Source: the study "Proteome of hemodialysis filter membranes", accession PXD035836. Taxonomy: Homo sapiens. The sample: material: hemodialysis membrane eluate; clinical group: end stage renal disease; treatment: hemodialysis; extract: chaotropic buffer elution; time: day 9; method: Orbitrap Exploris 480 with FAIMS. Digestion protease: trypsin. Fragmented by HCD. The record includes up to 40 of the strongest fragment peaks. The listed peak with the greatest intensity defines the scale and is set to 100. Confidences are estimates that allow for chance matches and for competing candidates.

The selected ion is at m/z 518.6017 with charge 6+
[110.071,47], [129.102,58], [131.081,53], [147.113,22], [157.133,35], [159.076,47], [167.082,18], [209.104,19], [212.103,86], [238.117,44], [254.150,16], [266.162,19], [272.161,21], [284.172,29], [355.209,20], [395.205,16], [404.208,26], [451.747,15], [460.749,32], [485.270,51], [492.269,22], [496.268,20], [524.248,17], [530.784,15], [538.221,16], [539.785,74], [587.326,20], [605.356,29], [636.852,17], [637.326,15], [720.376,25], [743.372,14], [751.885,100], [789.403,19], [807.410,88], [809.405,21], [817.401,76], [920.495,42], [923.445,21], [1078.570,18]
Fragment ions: 147.11 is y1; 284.17 is y2; 355.21 is y3; 492.27 is y4; 605.36 is y5; 720.38 is y6; 807.41 is y7; 404.21 is y7²⁺; 920.50 is y8; 460.75 is y8²⁺; 496.27 is y9²⁺; 1078.57 is y10; 539.79 is y10²⁺; 809.41 is y23³⁺; 485.27 is b5; 587.33 is b12²⁺; 636.85 is b13²⁺; 751.89 is b15²⁺; 817.40 is b16²⁺; 129.10 is y1-H2O; 266.16 is y2-H2O; 789.40 is y7-H2O; 395.21 is y7-H2O²⁺; 451.75 is y8-H2O²⁺; 530.78 is y10-H2O²⁺; 743.37 is b15-NH3²⁺; 131.08 is internal-SA-CO; 159.08 is internal-SA; 209.10 is internal-AH; 212.10 is internal-PN; 254.15 is internal-ALS-H2O; 272.16 is internal-ALS; 110.07 is immonium H
Putative peptide: KVADALT[-18.0106]NAVAHVDDMPNALSALSDLHAHK (moderate, 75%)